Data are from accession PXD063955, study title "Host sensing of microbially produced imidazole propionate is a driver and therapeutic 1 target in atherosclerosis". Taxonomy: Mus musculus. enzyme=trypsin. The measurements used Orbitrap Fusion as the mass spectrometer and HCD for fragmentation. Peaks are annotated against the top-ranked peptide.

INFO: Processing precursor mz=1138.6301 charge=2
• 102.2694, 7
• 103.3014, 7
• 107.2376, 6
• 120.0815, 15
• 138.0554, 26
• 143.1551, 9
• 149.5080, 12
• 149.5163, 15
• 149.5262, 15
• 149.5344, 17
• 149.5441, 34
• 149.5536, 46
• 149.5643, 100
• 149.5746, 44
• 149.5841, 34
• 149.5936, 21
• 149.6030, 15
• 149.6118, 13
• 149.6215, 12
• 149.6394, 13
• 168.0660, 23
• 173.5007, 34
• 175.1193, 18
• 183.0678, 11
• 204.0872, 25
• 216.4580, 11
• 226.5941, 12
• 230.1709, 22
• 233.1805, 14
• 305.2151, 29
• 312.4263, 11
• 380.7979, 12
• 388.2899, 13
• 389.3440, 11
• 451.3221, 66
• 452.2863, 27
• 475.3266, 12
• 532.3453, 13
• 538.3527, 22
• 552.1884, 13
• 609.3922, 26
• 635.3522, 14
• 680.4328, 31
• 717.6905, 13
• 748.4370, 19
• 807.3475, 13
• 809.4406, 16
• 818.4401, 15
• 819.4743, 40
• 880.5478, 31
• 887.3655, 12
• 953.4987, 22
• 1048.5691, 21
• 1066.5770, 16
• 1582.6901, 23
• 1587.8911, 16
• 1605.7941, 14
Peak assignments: 451.32 is y1 +K[TMTpro], 538.35 is y2 +S, 609.39 is y3 +A, 680.43 is y4 +A, 880.55 is y6 +SI, 452.29 is b1 +[TMTpro]-F, 809.44 is b4 +LDE, 953.50 is b6 +GS, 1066.58 is b7 +L, 1048.57 is b7-H2O, 120.08 is imm. F, 305.22 is intact tag
Peptide candidates:
1. [TMTpro]-FLDEGSLC[Carbamidomethyl]GLSIAASK[TMTpro] (prob. 0.99)
Molecular formula: C88[13C]14H168N20[15N]4O31S | Intensity explained: 27% | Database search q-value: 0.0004 | Residues whose order the peaks leave open: L2-E4, G5-S6, C8-L10, S11-I12